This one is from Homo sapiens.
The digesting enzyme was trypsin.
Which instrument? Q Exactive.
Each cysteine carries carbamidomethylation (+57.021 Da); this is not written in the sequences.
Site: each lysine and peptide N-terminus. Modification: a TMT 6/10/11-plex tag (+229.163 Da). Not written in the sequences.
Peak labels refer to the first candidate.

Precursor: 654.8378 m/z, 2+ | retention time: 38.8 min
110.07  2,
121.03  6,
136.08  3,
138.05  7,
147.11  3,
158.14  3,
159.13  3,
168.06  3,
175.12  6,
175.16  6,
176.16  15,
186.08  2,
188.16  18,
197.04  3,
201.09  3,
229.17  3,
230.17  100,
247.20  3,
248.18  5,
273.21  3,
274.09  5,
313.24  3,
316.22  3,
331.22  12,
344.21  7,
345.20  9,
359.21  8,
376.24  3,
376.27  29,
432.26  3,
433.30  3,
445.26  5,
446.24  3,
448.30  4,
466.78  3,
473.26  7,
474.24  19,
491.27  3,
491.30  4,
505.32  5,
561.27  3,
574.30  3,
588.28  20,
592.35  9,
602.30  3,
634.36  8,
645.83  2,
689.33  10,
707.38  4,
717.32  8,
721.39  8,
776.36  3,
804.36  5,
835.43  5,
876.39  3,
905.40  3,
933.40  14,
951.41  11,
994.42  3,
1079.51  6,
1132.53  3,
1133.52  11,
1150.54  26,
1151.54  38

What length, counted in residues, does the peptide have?
7 residues in total.

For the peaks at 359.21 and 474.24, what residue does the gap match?
Delta = 115.03; match: aspartate (D) (residue mass 115.03).

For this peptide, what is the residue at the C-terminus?
Lysine, written K.

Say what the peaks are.
376.27 y1 +K, 491.30 y2 +D, 707.38 y4 +SE, 835.43 y5 +Q, 359.21 b1 +E, 474.24 b2 +D, 602.30 b3 +Q, 689.33 b4 +S, 933.40 b6 +ED, 331.22 a1, 446.24 a2, 574.30 a3, 905.40 a6, 645.83 prec-H2O 2+, 230.17 whole tag

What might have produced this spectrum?
  EDQSEDK | 0.98

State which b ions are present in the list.
b1, b2, b3, b4 and b6.

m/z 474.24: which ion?
The peak at m/z 474.24 comes from b2, that is, the first 2 residues (ED), charge 1+.

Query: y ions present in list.
y1, y2, y4 and y5.